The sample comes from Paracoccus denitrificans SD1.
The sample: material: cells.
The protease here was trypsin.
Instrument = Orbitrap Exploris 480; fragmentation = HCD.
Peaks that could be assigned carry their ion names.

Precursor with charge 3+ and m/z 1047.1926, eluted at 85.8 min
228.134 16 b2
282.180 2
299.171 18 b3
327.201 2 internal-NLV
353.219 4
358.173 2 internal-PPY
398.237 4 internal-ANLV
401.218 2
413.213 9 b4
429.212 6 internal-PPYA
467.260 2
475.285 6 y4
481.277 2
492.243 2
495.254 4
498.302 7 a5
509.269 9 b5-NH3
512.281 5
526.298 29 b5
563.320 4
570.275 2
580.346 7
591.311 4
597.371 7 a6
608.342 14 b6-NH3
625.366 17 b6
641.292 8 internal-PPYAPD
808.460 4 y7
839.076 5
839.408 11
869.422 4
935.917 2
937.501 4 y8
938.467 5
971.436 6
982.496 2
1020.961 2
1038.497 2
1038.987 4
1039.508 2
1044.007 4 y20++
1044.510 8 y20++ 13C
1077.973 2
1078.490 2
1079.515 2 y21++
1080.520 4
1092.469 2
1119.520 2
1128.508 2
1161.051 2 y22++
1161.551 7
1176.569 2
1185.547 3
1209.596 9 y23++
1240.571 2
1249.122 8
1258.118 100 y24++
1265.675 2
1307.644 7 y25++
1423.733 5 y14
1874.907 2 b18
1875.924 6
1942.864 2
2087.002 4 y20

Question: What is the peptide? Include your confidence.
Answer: NIANLVPPYAPDGEQHGTSAAVEYAVNTLK [0.99]

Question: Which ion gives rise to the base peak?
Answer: It is y24++ at m/z 1258.118: the last 24 residues (PPYAPDGEQHGTSAAVEYAVNTLK), charge 2+.

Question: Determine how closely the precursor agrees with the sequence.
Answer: -2.0 ppm, based on a calculated m/z of 1047.1947.

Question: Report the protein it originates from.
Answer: Carbonic anhydrase (Pden_2705, A1B5J5), residues 70 to 99.